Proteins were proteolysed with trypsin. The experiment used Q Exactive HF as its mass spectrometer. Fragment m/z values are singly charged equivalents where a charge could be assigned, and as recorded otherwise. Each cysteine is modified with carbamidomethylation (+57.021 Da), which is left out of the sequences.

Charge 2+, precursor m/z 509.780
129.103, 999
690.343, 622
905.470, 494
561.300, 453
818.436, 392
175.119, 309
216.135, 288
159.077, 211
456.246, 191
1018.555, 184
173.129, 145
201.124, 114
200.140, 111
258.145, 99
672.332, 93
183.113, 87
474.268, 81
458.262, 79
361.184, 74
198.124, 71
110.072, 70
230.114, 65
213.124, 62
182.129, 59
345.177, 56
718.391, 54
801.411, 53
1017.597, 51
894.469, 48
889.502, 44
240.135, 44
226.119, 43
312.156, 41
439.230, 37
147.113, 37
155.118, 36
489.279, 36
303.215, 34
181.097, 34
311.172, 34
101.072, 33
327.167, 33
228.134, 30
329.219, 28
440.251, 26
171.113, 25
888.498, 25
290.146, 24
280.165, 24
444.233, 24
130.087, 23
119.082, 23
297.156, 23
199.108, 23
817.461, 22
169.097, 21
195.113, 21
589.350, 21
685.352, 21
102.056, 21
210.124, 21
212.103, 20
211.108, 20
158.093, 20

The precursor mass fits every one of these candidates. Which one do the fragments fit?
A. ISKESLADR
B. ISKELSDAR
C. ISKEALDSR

A, peptide ISKESLADR.

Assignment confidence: very strong
Fragment ions: 102.056: immonium E; 158.093: y(1)-NH3; 173.129: a(2); 175.119: y(1); 183.113: b(2)-H2O; 198.124: internal SK-H2O; 201.124: b(2); 216.135: internal SK; 240.135: internal KE-H2O; 258.145: internal KE; 290.146: y(2); 327.167: internal SKE-H2O; 329.219: b(3); 345.177: internal SKE; 361.184: y(3); 440.251: b(4)-H2O; 444.233: y(8)-H2O(2+); 458.262: b(4); 474.268: y(4); 561.300: y(5); 672.332: y(6)-H2O; 690.343: y(6); 801.411: y(7)-NH3; 818.436: y(7); 905.470: y(8); 1018.555: precursor